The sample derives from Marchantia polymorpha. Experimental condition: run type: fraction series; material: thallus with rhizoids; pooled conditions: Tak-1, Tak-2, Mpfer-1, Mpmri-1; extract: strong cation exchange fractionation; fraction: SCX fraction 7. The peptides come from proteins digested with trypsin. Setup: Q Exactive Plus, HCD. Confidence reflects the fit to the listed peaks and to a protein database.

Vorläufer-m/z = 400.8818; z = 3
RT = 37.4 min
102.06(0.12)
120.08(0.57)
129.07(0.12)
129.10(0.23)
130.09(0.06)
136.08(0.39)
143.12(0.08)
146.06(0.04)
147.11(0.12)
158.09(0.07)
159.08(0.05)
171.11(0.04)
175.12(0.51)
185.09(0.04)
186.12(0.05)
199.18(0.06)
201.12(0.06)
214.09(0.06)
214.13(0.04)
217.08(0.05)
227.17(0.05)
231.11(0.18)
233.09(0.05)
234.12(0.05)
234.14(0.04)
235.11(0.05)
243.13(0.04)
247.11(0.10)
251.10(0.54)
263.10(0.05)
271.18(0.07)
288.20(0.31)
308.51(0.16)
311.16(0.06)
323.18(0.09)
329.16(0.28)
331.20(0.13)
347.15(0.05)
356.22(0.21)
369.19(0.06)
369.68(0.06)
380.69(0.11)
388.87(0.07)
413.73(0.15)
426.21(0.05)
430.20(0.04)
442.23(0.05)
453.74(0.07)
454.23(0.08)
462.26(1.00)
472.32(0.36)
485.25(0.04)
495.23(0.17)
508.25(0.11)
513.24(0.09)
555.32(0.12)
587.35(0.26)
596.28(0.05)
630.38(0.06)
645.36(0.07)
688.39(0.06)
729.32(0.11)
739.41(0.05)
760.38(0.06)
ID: GRDPSTDALLR
Estimated confidence: confident
Modified residues: none
Calculated mass: 1199.6258 Da
Matched intensity: 29%
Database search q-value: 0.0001
From protein: oligopeptidase A (AXG93_4079s1310, A0A176VT97)
Position in protein: 800-810
Order not shown by the fragments: G1-R2, A8-L9
Marked peaks:
  158.09 y1-17
  175.12 y1
  214.13 b2
  271.18 y2-17
  288.20 y2
  329.16 b3
  369.19 int RDP
  426.21 b4
  472.32 y4
  485.25 y9-18^2+
  495.23 b5-18
  513.24 b5
  587.35 y5
  596.28 b6-18
  688.39 y6
  729.32 b7